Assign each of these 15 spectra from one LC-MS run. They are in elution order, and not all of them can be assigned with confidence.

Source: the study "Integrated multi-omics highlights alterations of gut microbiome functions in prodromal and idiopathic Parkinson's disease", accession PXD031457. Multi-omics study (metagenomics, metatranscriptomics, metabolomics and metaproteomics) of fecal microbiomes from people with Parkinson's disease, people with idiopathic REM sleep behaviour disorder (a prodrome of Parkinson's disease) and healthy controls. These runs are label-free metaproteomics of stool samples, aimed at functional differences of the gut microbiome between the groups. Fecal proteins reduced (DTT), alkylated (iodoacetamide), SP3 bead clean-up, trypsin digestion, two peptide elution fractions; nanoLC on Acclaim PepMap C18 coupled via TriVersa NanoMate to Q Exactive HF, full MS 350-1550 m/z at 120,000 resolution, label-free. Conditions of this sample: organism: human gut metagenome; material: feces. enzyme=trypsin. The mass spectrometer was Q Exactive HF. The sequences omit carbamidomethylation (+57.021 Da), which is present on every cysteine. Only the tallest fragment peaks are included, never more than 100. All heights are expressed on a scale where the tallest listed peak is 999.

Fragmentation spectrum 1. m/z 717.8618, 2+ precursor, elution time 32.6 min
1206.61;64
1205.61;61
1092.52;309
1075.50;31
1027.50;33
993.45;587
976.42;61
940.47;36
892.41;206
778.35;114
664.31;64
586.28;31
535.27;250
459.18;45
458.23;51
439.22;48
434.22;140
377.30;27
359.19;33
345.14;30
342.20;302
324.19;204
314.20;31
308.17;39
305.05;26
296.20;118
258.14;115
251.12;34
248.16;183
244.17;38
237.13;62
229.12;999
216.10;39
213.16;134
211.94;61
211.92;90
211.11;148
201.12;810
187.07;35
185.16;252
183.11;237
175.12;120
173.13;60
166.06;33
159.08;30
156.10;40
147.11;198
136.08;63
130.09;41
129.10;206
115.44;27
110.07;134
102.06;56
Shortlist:
* EVIVTNNETGETK isolated at M+1 (99%)
Molecular formula: C59H100N16O25
Explained intensity: 79%
Bonds covered: 10 of 12
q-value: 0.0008
Ions assigned:
a1 102.06
y1-18 129.10
y1-17 130.09
y1 147.11
TG internal 159.08
VI-28 internal 185.16
GE internal 187.07
a2 201.12
b2-18 211.11
VI internal 213.16
TN internal 216.10
b2 229.12
y2 248.16
a3 314.20
b3-18 324.19
b3 342.20
NET internal 345.14
y3-18 359.19
y4 434.22
TNNE internal 459.18
y5 535.27
y6 664.31
y7 778.35
y8 892.41
y9-17 976.42
y9 993.45
y10-17 1075.50
y10 1092.52
y11 1205.61
y11 iso1 1206.61

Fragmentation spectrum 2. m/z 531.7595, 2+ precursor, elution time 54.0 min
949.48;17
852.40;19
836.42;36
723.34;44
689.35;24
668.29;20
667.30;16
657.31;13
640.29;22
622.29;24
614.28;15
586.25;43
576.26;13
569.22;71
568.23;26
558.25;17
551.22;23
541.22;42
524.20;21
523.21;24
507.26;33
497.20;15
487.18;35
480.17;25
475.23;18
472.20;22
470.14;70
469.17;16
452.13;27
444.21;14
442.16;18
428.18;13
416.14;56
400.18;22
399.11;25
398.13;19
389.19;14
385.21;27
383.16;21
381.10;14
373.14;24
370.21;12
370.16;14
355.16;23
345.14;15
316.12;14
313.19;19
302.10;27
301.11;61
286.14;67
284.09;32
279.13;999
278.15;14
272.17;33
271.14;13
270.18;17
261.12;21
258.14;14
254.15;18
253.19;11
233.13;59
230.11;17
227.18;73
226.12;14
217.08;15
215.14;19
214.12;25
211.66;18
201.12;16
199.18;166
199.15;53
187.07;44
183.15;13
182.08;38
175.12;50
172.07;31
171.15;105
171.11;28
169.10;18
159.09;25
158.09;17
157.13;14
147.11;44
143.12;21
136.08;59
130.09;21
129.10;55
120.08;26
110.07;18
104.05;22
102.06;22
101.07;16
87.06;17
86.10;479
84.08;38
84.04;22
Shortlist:
* VVNGEDAVPY (99%)
Molecular formula: C47H71N11O17
Precursor error: +1.4 ppm
Explained intensity: 41%
Bonds covered: 6 of 9
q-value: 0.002
Ions assigned:
imm E-18 84.04
imm N 87.06
imm E 102.06
imm Y 136.08
a2 171.15
y1 182.08
b2 199.15
y2-18 261.12
VNG internal 271.14
y2 279.13
GED-18 internal 284.09
DAV internal 286.14
NGE internal 301.11
GED internal 302.10
b3 313.19
EDA internal 316.12
b4 370.21
GEDA internal 373.14
VNGE internal 400.18
NGED internal 416.14
b6 614.28
b7-18 667.30
b7-17 668.29

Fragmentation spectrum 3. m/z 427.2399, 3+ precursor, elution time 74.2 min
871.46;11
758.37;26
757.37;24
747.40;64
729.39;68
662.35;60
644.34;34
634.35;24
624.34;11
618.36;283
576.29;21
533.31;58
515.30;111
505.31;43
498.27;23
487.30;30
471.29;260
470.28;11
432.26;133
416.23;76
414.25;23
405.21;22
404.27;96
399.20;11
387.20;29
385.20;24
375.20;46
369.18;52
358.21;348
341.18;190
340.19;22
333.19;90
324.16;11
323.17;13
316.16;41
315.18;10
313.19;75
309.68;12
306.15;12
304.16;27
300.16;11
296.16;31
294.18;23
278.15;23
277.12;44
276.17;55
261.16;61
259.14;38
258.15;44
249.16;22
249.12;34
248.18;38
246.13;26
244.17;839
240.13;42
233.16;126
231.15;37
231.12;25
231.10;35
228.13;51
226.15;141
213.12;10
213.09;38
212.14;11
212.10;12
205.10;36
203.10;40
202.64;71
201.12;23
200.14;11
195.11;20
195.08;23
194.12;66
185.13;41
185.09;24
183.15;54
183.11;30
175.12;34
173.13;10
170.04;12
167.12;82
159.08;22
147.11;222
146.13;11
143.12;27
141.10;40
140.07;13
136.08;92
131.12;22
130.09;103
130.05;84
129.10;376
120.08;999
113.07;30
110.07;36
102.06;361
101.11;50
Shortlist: no confident match

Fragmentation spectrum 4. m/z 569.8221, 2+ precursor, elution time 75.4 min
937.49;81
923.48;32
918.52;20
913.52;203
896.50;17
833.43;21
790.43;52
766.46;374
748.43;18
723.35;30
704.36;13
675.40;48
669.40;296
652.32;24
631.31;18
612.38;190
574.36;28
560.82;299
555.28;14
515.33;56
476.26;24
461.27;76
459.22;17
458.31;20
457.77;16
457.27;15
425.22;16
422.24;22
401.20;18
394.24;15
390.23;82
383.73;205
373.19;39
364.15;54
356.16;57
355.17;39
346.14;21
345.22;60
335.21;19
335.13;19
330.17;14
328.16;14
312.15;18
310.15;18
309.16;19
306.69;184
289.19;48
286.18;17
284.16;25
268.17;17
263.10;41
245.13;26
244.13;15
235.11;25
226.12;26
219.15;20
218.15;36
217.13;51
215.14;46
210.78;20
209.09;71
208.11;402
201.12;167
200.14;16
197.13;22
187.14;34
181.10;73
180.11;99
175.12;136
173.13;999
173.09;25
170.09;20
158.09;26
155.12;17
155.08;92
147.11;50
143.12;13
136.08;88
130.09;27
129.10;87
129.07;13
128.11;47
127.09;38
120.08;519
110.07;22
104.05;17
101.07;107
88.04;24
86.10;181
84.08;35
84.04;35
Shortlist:
* QPFPGPGLGIR (85%)
* QPFPGPGLAVR (5%)
More than one peptide fits the precursor and some of the fragments.
Molecular formula: C53H83N15O13
Precursor error: +0.1 ppm
Explained intensity: 57%
Bonds covered: 8 of 10
Ions assigned (top candidate):
imm Q-17 84.04
imm L/I 86.10
a1 101.07
imm F 120.08
PG-28 internal 127.09
PG internal 155.08
y1-17 158.09
y1 175.12
b2-18 208.11
b2-17 209.09
PF-28 internal 217.13
b2 226.12
PF internal 245.13
PGL internal 268.17
y6^2 306.69
PGPG internal 309.16
y7^2 335.21
y3 345.22
b3-18 355.17
b3-17 356.16
b3 373.19
y8^2 383.73
PGPGL internal 422.24
y9^2 457.27
y9^2 iso1 457.77
y4 458.31
y5 515.33
prec-18^2 560.82
y6 612.38
y7 669.40
y8 766.46
b9-18 833.43
y9-17 896.50
y9 913.52

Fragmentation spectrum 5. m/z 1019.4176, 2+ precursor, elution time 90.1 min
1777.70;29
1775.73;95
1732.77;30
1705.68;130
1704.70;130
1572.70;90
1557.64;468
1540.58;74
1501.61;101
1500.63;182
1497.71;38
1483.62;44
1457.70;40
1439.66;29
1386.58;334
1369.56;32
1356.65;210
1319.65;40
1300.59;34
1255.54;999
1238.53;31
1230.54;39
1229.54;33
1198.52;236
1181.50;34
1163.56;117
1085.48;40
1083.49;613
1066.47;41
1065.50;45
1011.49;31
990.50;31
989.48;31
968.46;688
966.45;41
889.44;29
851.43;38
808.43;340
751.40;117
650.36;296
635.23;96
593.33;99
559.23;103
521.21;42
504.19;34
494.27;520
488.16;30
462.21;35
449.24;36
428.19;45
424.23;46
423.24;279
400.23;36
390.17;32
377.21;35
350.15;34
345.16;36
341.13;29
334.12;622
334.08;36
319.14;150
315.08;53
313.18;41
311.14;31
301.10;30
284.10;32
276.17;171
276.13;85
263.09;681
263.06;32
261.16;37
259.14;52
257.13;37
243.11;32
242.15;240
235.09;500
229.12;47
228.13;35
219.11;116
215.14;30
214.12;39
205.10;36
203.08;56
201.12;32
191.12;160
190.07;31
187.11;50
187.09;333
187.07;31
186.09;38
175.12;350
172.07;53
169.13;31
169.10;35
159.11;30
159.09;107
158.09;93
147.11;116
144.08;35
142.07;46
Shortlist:
* MMAFGNMGDDCGTGVAFTR (99%)
Molecular formula: C83H128N24O28S4
Precursor error: -0.3 ppm
Explained intensity: 71%
Bonds covered: 17 of 18
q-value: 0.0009
Ions assigned:
y1-17 158.09
GN internal 172.07
y1 175.12
AF-28 internal 191.12
MA internal 203.08
FG internal 205.10
AF internal 219.11
a2 235.09
y2-17 259.14
b2 263.09
AFG internal 276.13
y2 276.17
FGN internal 319.14
b3 334.12
MAF internal 350.15
y3 423.24
y4 494.27
y5 593.33
b6-17 635.23
y6 650.36
y7 751.40
y8 808.43
y9 968.46
y10-17 1066.47
y10 1083.49
y11-17 1181.50
y11 1198.52
y12-17 1238.53
y12 1255.54
y13-17 1369.56
y13 1386.58
y14 1500.63
y15 1557.64
y16 1704.70
y17 1775.73

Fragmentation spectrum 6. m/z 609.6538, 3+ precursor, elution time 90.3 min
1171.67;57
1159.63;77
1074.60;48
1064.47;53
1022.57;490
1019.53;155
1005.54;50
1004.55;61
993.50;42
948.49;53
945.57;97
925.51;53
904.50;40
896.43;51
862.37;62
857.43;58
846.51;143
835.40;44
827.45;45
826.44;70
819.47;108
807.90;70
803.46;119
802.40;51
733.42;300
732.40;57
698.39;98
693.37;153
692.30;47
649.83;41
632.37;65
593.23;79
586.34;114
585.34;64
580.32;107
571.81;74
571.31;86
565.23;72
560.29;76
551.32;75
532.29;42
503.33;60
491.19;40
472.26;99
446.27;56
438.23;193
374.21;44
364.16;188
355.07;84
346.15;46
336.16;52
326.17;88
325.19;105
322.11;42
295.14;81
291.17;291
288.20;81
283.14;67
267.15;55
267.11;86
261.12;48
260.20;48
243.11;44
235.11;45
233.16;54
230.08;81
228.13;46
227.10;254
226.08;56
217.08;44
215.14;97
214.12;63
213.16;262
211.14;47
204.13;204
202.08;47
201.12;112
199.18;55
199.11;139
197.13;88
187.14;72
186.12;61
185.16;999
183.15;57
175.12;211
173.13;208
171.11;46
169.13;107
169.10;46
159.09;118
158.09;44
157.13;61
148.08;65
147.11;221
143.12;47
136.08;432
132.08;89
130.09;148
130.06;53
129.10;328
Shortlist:
* QNFYTPEVITESLKR isolated at M+2 (90%)
Molecular formula: C82H129N21O26
Explained intensity: 16%
Bonds covered: 9 of 14
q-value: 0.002
Ions assigned:
imm Y 136.08
y1-17 158.09
y1 175.12
b2-17 226.08
b2 243.11
y4 503.33
y10^2 586.34
y5 632.37
y6 733.42
y7 846.51
b7-18 862.37
y8 945.57
y9 1074.60
y10 1171.67

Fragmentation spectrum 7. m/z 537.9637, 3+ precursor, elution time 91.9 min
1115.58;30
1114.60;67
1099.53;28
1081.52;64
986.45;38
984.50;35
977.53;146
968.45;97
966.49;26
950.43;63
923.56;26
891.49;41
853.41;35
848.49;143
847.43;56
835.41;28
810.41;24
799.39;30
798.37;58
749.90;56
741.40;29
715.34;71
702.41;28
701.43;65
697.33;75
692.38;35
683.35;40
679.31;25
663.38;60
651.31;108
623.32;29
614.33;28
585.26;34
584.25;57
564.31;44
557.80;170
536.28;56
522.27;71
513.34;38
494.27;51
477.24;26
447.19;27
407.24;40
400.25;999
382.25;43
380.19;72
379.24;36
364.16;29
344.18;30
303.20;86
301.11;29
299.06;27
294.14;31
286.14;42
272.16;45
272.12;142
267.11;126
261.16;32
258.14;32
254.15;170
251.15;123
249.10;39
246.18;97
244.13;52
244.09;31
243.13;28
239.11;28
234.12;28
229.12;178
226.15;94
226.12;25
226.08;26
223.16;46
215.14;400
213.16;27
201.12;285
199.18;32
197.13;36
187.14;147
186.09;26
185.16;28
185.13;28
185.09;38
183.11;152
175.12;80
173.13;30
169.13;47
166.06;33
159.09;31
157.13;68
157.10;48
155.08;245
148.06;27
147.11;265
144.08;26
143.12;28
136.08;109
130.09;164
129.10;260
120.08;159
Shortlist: not identified

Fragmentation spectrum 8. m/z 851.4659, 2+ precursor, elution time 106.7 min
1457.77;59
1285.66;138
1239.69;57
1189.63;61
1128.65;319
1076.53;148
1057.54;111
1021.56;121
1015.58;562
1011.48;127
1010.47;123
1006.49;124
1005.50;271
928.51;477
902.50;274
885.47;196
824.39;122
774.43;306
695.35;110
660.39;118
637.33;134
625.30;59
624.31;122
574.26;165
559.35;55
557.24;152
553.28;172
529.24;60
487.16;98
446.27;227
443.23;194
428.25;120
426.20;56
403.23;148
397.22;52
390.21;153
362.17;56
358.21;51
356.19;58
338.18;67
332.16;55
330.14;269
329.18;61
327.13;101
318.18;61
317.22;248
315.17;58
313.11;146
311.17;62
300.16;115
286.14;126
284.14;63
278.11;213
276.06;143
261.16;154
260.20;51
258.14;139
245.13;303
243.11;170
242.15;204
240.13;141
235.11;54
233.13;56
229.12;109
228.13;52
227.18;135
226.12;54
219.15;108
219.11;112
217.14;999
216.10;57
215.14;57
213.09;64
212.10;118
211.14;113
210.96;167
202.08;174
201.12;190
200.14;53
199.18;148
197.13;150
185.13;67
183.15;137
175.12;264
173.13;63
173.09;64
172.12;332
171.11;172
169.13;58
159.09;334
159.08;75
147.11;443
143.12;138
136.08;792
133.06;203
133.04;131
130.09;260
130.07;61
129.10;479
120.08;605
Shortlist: none found

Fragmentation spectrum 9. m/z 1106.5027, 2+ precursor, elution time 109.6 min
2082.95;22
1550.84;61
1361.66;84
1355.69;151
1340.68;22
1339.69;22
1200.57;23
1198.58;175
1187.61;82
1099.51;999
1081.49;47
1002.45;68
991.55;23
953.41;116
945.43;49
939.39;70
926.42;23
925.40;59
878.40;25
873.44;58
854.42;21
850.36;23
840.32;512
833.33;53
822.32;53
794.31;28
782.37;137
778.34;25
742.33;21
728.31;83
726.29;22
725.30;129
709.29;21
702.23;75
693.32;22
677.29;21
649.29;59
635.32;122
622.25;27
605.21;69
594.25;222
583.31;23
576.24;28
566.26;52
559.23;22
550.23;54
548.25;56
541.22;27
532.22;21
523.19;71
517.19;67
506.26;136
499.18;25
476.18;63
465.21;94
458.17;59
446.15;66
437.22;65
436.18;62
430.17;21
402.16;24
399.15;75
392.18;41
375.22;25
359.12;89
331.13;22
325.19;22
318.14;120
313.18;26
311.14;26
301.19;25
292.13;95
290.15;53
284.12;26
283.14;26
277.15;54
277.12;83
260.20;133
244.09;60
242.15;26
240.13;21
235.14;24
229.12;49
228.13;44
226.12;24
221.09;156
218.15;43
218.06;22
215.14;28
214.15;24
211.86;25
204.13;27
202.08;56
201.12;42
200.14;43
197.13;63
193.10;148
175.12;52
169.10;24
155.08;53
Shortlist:
* GYASNEDLYVPGYFEMDIK isolated at M+1 (99%)
Molecular formula: C101H143N21O33S
Explained intensity: 51%
Bonds covered: 13 of 18
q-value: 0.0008
Ions assigned:
a2 193.10
b2 221.09
y2 260.20
b3 292.13
PGY internal 318.14
NED internal 359.12
y3 375.22
DLY internal 392.18
ASNE internal 402.16
YASN internal 436.18
SNED internal 446.15
PGYF internal 465.21
b5-17 476.18
y4 506.26
FEMD internal 523.19
a6 594.25
b6-17 605.21
b6 622.25
y5 635.32
PGYFEM internal 725.30
y6 782.37
b8-17 833.33
b8 850.36
y7 945.43
y8 1002.45
y9-18 1081.49
y9 1099.51
y10 1198.58
y11 1361.66

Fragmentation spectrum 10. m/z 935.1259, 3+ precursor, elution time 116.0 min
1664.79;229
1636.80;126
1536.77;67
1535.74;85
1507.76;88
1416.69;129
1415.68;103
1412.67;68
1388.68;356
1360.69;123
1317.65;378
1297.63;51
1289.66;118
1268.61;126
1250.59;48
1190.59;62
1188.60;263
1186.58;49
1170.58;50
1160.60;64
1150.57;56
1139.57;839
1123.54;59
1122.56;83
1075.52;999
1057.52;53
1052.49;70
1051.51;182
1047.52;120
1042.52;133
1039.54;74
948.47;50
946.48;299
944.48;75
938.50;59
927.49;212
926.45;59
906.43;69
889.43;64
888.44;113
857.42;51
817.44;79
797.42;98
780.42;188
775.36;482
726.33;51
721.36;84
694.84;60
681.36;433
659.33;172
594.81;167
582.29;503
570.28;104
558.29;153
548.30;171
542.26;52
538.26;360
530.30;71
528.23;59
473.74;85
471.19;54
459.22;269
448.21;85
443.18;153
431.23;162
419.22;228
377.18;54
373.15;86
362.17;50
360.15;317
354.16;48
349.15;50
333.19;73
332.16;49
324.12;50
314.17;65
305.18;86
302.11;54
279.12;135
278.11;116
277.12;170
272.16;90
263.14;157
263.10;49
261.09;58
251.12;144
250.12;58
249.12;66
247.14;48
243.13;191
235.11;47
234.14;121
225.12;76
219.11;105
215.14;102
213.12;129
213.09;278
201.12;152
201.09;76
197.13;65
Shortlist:
* MFIRPTAEELEAFEPDFVVYNASK (99%)
Molecular formula: C129H191N29O39S
Precursor error: -0.6 ppm
Explained intensity: 74%
Bonds covered: 18 of 23
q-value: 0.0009
Ions assigned:
AE internal 201.09
PD internal 213.09
EL-28 internal 215.14
AF internal 219.11
EL-18 internal 225.12
y2 234.14
DF-28 internal 235.11
EL internal 243.13
FV internal 247.14
FE-28 internal 249.12
YN-28 internal 250.12
a2 251.12
DF internal 263.10
VY internal 263.14
FE internal 277.12
YN internal 278.11
b2 279.12
y3 305.18
b5-18^2 314.17
YNA internal 349.15
PDF internal 360.15
DFV internal 362.17
VYN internal 377.18
y4 419.22
PDFV internal 459.22
b8^2 473.74
PTAEE internal 528.23
b9^2 538.26
b4 548.30
PDFVV internal 558.29
y5 582.29
b10^2 594.81
b11^2 659.33
y6 681.36
b12^2 694.84
PDFVVY internal 721.36
y7 780.42
b7 817.44
y8 927.49
b8 946.48
y9 1042.52
a9 1047.52
b9-18 1057.52
b9 1075.52
y10 1139.57
b10 1188.60
y11-18 1250.59
y11 1268.61
a11 1289.66
b11 1317.65
a12 1360.69
b12 1388.68
y12 1415.68
y12 iso1 1416.69
a13 1507.76
b13 1535.74
a14 1636.80
b14 1664.79

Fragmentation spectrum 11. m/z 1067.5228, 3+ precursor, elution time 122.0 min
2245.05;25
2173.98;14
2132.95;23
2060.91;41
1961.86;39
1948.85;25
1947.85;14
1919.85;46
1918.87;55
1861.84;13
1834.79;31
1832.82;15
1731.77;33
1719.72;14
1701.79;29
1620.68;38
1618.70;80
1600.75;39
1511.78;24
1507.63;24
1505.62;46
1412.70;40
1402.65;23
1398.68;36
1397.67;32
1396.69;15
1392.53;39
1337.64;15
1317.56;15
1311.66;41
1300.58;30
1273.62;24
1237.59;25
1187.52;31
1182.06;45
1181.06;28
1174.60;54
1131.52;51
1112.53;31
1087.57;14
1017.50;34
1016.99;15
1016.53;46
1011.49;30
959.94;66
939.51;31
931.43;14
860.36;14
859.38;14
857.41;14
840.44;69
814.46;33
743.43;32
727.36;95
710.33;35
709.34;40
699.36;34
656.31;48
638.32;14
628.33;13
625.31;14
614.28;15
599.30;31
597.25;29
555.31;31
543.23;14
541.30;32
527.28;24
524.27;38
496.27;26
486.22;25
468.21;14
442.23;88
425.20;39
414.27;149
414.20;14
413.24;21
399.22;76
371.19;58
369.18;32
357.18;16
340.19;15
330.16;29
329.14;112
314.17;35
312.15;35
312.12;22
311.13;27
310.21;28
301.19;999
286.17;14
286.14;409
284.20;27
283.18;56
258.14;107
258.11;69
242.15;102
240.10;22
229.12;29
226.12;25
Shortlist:
* DGIIQEALVETIGCTGMTHSAAMASEILPGK (90%)
Molecular formula: C135H226N36O47S3
Precursor error: -3.0 ppm
Explained intensity: 70%
Bonds covered: 20 of 30
Ions assigned:
VE internal 229.12
QE-18 internal 240.10
IQ internal 242.15
QE internal 258.11
a3 258.14
y3-18 283.18
GII internal 284.20
b3 286.14
y3 301.19
QEA-18 internal 311.13
VET-18 internal 312.15
EAL internal 314.17
QEA internal 329.14
VET internal 330.16
IQE internal 371.19
b4 399.22
y4 414.27
IQEA internal 442.23
b5 527.28
a6 628.33
b6-18 638.32
b6 656.31
a7 699.36
b7-18 709.34
b7-17 710.33
b7 727.36
y7 743.43
y8 814.46
b8 840.44
y18^2 931.43
b9 939.51
y19^2 959.94
y10 1016.53
y11 1087.57
y22^2 1131.52
y12 1174.60
y23^2 1181.06
y24^2 1237.59
y13 1311.66
y26^2 1337.64
y14 1412.70
y16 1600.75
y17 1701.79
y18 1861.84
y19 1918.87
y22-17 2245.05

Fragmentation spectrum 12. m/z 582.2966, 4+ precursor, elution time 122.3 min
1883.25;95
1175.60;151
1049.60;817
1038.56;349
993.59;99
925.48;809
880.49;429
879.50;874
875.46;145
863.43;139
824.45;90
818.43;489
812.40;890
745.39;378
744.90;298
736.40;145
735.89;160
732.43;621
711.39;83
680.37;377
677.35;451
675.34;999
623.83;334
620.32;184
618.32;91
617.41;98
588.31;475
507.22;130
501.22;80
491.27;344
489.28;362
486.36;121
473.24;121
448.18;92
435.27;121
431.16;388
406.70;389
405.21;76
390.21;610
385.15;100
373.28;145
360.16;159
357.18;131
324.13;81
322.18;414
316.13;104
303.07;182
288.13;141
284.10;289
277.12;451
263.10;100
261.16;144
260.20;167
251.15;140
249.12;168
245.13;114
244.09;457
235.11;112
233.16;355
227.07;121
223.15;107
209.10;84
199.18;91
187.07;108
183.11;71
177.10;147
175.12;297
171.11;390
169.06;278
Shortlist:
* EGFDQLFELAHLLHGEVGASR isolated at M+1 (99%)
Molecular formula: C104H157N29O32
Explained intensity: 60%
Bonds covered: 14 of 20
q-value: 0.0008
Ions assigned:
b2-18 169.06
y1 175.12
b2 187.07
AH internal 209.10
HL-28 internal 223.15
LF-28 internal 233.16
FD-28 internal 235.11
DQ internal 244.09
FE-28 internal 249.12
HL internal 251.15
LF internal 261.16
FD internal 263.10
FE internal 277.12
b3-18 316.13
LAH internal 322.18
DQL internal 357.18
y4 390.21
y8^2 406.70
b4-18 431.16
LAHL internal 435.27
GFDQ internal 448.18
y5 489.28
y11^2 588.31
y6 618.32
y12^2 623.83
y7 675.34
y13^2 680.37
y14-18^2 735.89
y14^2 744.90
y14^2 iso1 745.39
y8 812.40
y15^2 818.43
y9 925.48
y10 1038.56

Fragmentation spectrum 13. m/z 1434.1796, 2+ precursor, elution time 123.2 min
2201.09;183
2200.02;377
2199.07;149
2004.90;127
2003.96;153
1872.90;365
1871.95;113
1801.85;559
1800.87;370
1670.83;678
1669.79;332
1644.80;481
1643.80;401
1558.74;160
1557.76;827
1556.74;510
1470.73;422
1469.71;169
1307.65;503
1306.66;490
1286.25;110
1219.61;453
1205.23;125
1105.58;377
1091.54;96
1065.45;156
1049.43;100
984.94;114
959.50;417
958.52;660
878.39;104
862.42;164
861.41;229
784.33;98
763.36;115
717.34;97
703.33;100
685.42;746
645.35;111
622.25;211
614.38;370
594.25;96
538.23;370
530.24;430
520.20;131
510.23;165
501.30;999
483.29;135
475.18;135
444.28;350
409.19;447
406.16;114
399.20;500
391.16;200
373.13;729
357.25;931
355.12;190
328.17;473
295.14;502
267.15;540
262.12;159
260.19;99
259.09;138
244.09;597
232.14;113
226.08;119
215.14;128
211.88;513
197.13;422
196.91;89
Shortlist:
* FFNEEPVMAMLSYSNFGTDAIGSPIK isolated at M+2 (99%)
Molecular formula: C130H193N29O40S2
Explained intensity: 62%
Bonds covered: 18 of 25
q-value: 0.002
Ions assigned:
PV internal 197.13
NE-18 internal 226.08
NE internal 244.09
EE internal 259.09
y2 260.19
FN internal 262.12
a2 267.15
b2 295.14
PVM internal 328.17
NEE-18 internal 355.12
y3 357.25
NEE internal 373.13
FNE internal 391.16
PVMA internal 399.20
b3 409.19
y4 444.28
y5-18 483.29
y5 501.30
a4 510.23
FNEE internal 520.20
PVMAM internal 530.24
b4 538.23
y6 614.38
y7 685.42
y10 958.52
b9 1065.45
y21-17^2 1091.54
y11 1105.58
y12 1219.61
y13 1306.66
y13 iso1 1307.65
y14 1469.71
y15 1556.74
y17 1800.87
y18 1871.95
y21 2199.07

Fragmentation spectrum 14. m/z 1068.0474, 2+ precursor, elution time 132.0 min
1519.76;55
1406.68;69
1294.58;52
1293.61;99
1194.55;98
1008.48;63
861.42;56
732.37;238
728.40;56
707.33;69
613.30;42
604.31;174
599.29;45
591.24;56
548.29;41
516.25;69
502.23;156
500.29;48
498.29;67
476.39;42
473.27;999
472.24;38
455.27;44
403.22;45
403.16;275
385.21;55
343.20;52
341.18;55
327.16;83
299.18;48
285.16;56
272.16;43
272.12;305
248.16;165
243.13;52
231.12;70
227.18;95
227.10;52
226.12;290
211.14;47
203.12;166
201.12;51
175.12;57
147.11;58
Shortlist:
* MVDGVILLVDAFEGAMPQTK isolated at M+1 (99%)
Molecular formula: C95H156N22O29S2
Explained intensity: 77%
Bonds covered: 14 of 19
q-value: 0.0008
Ions assigned:
y1 147.11
a2 203.12
PQ internal 226.12
IL internal 227.18
b2 231.12
y2 248.16
VDG internal 272.12
PQT internal 327.16
DGVI internal 385.21
b4 403.16
y4-18 455.27
y4 473.27
b5 502.23
y5 604.31
b7 728.40
y7 732.37
y8 861.42
y9 1008.48
y11 1194.55
y12 1293.61
y13 1406.68
y14 1519.76

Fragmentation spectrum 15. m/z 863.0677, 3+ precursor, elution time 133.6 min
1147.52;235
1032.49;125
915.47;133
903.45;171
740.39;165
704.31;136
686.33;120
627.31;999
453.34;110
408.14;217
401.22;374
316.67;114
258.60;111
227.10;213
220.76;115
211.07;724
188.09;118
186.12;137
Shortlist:
* FEDIIMELMDTVDEYIPEPER isolated at M+3 (90%)
Molecular formula: C114H174N24O40S2
Explained intensity: 58%
Bonds covered: 6 of 20
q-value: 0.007
Ions assigned:
PE internal 227.10
y3 401.22
DEY internal 408.14
y5 627.31
y6 740.39
y7 903.45
y8 1032.49
y9 1147.52